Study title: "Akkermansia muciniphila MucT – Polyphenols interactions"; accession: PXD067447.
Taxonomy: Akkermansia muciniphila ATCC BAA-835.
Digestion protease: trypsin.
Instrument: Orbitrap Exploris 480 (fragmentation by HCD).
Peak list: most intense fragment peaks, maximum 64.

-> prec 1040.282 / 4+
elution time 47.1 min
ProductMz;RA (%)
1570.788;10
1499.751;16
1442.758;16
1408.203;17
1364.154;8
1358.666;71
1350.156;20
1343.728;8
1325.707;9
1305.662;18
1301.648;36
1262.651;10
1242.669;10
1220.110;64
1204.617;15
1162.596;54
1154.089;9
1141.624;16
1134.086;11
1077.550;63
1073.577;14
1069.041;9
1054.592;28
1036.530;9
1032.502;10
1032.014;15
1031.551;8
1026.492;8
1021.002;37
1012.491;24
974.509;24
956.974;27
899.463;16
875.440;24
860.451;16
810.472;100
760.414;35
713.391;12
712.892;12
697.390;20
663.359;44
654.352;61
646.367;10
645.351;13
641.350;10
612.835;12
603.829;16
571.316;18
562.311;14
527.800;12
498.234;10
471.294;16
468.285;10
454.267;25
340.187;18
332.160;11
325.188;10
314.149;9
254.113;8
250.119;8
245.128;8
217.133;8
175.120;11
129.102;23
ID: LGTAKPELPFSTTVNYDGLLQDVQAGHTMVVDNGGILMR
Estimated confidence: confident, 99%
Could also be: none close
Modified residues: none; Calculated monoisotopic mass: 4157.0926 Da; Matched intensity: 81%; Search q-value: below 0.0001; Source protein: Pyruvate kinase (Amuc_0431, B2UNF7); Species: Akkermansia muciniphila
Fragment ions: y1 = 175.120 | internal-PF-CO = 217.133 | internal-PF = 245.128 | internal-PFS-H2O = 314.149 | b4-H2O = 325.188 | internal-PFS = 332.160 | internal-PEL = 340.187 | b9++ = 454.267 | internal-KPEL = 468.285 | b5 = 471.294 | b10++ = 527.800 | b11-H2O++ = 562.311 | b11++ = 571.316 | b12-H2O++ = 612.835 | y6 = 646.367 | b13-H2O++ = 663.359 | b7 = 697.390 | b14-H2O++ = 712.892 | b14-NH3++ = 713.391 | y7 = 760.414 | b8 = 810.472 | b16++ = 860.451 | y8 = 875.440 | y17++ = 899.463 | y18++ = 956.974 | y9 = 974.509 | y19-NH3++ = 1012.491 | y19++ = 1021.002 | b10 = 1054.592 | y20-NH3++ = 1069.041 | y10 = 1073.577 | y20++ = 1077.550 | y21++ = 1134.086 | b11 = 1141.624 | y22-NH3++ = 1154.089 | y22++ = 1162.596 | y11 = 1204.617 | y23++ = 1220.110 | b12 = 1242.669 | y24++ = 1301.648 | y12 = 1305.662 | b13-H2O = 1325.707 | b13 = 1343.728 | y25++ = 1358.666 | y26++ = 1408.203 | y14 = 1499.751 | y15 = 1570.788